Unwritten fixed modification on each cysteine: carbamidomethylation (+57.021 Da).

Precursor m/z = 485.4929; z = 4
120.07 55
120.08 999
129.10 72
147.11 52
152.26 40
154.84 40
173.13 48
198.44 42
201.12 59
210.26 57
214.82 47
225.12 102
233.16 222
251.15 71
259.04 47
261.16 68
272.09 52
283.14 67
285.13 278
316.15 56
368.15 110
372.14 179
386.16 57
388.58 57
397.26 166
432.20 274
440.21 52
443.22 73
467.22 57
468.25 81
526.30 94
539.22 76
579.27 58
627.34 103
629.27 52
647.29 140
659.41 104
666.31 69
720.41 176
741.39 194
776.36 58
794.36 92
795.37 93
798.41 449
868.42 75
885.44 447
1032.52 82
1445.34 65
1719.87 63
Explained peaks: imm F 120.08, y1-H2O 129.10, y1 147.11, a2 233.16, HL internal 251.15, b2 261.16, FH internal 285.13, y3 397.26, FFH internal 432.20, y8++ 443.22, y4 526.30, FFHF internal 579.27, y5 627.34, y6 741.39, y7 798.41, y8-NH3 868.42, y8 885.44, y9 1032.52
What it could be:
- LFFHFSQFSGNTEHLK 0.99
PTMs: none | Elemental formula: C92H127N23O24 | Monoisotopic mass: 1937.9424 Da | Matched intensity: 62% | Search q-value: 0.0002

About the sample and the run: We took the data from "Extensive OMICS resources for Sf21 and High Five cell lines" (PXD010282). Species listed for the study: Spodoptera frugiperda and Trichoplusia ni. Sample details: strain: High Five; material: cells; extract: tryptic peptides, high pH reversed-phase prefractionated; method: MaxQuant Andromeda peak list, HCD FTMS. The peptides result from digestion with trypsin. Note that fragments of known charge are reported as if singly charged.